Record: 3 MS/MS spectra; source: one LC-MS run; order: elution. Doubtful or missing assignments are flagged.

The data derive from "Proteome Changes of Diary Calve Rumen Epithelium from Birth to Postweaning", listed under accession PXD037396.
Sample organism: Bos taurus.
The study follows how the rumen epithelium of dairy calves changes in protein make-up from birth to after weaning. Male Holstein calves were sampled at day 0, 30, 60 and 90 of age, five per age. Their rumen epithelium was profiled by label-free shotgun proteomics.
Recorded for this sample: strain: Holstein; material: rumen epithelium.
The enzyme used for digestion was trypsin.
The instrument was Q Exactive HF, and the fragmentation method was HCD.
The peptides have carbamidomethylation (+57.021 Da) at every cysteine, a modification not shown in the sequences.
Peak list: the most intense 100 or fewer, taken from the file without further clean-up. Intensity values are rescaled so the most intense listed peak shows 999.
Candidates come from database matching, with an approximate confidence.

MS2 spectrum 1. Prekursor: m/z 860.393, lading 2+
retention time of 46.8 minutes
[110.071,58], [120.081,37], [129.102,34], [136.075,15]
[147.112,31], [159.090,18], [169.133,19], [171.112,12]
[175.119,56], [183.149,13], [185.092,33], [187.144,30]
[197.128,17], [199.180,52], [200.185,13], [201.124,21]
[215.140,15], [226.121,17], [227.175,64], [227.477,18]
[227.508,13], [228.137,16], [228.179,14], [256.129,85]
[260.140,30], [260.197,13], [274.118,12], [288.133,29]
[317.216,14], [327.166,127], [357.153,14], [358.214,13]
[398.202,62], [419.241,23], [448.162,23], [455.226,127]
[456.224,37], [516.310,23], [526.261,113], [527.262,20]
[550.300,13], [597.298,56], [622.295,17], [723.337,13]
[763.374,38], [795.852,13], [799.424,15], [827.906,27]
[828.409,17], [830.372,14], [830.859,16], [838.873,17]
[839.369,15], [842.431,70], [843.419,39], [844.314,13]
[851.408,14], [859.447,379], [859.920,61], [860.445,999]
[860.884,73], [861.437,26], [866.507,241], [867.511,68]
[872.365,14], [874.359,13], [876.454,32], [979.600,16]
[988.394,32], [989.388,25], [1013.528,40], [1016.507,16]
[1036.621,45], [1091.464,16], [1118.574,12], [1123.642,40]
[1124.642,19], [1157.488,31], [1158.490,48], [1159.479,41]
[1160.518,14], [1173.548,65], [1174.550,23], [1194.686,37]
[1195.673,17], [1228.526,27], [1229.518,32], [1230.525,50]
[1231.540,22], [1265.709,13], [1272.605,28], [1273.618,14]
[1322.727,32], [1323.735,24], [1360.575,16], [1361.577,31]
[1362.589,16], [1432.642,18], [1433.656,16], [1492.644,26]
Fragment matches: 175.12 is y_1 | 419.24 is y_3 | 763.37 is y_7 | 876.45 is y_8 | 1013.53 is y_9 | 1173.55 is y_10 | 1272.61 is y_11 | 1432.64 is y_12 | 288.13 is b_2 | 448.16 is b_3 | 844.31 is b_6 | 260.14 is a_2 | 110.07 is H immonium | 120.08 is F immonium | 1174.55 is y_10 isotope | 1273.62 is y_11 isotope | 1433.66 is y_12 isotope
Sequence: [Delta:H(2)C(2)]-NFCVCHLATGDMLR
Chance of being right: 80%

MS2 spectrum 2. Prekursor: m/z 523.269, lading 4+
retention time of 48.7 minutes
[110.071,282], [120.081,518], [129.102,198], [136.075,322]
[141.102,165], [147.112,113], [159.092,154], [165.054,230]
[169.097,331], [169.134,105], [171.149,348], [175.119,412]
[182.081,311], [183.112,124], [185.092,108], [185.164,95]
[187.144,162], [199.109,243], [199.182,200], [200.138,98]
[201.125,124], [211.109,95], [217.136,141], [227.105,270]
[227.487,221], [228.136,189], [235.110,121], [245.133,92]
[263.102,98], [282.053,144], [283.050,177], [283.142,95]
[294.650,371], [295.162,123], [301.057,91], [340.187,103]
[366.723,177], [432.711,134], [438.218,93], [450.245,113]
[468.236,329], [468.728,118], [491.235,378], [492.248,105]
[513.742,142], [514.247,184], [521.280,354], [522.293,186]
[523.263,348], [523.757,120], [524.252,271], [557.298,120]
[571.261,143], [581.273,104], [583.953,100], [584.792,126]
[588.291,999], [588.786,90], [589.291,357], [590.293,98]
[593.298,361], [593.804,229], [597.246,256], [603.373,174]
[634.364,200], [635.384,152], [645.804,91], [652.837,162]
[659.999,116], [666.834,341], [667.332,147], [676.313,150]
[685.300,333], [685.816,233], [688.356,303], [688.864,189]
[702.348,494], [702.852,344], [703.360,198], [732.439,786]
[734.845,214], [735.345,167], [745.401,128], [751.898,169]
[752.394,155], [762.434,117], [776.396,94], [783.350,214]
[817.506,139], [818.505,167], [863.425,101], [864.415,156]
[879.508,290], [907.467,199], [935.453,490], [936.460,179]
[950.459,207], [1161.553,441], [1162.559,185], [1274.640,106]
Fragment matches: 175.12 is y_1 | 491.24 is y_4 | 588.29 is y_5 | 294.65 is y_5²⁺ | 583.95 is y_15³⁺ | 438.22 is y_15⁴⁺ | 228.14 is b_2 | 593.30 is b_10²⁺ | 666.83 is b_11²⁺ | 702.35 is b_12²⁺ | 751.90 is b_13²⁺ | 571.26 is y_5-NH3 | 211.11 is b_2-NH3 | 584.79 is b_10-NH3²⁺ | 200.14 is a_2 | 283.14 is int PAN | 120.08 is F immonium | 589.29 is y_5 isotope | 590.29 is y_5 2nd isotope | 593.80 is b_10²⁺ isotope | 667.33 is b_11²⁺ isotope | 702.85 is b_12²⁺ isotope | 703.36 is b_12²⁺ 2nd isotope | 752.39 is b_13²⁺ isotope
Sequence: LNLPKPQQIDFAVPANMR, carrying a calcium ion in place of two protons (+37.947 Da) at an undetermined site
Chance of being right: 90%
Species: Bos taurus

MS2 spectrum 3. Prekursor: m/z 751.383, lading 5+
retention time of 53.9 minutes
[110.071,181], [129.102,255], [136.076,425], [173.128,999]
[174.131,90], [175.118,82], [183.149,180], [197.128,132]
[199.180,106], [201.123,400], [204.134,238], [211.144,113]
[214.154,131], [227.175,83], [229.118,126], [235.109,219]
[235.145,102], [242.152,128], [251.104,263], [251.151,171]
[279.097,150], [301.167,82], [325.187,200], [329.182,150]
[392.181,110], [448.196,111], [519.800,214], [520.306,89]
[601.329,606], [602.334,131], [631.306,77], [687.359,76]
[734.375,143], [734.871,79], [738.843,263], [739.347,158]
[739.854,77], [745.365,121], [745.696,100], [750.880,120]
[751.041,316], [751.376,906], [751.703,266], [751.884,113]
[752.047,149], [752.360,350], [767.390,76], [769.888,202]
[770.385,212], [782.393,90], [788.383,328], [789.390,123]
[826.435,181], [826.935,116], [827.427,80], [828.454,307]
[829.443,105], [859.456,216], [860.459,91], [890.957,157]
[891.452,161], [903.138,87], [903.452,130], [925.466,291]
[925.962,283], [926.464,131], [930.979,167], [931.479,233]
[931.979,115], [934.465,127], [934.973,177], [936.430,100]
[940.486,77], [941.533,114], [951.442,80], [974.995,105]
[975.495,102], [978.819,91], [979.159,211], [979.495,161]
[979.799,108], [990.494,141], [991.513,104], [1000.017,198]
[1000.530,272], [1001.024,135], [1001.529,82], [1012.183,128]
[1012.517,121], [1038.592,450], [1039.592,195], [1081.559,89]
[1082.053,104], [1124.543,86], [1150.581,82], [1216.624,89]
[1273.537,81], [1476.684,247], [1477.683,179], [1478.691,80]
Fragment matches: 204.13 is y_2 | 448.20 is y_4 | 788.38 is y_7 | 951.44 is y_8 | 1476.68 is y_13 | 738.84 is y_13²⁺ | 1000.02 is y_18²⁺ | 1081.56 is y_19²⁺ | 940.49 is y_24³⁺ | 978.82 is y_25³⁺ | 201.12 is b_2 | 329.18 is b_3 | 934.47 is b_8 | 129.10 is y_1-H2O | 991.51 is y_18-NH3²⁺ | 173.13 is a_2 | 751.38 is parent⁵⁺ | 392.18 is int LDY | 110.07 is H immonium | 136.08 is Y immonium | 174.13 is a_2 isotope | 739.35 is y_13²⁺ isotope | 739.85 is y_13²⁺ 2nd isotope | 789.39 is y_7 isotope | 979.16 is y_25³⁺ isotope | 979.50 is y_25³⁺ 2nd isotope | 1082.05 is y_19²⁺ isotope | 1477.68 is y_13 isotope | 1478.69 is y_13 2nd isotope
Sequence: SLQLDYVDLYIMHYPLALKPGEELYPKDEN[Deamidated]GK
Chance of being right: 95%
Bonds covered: 11 of 31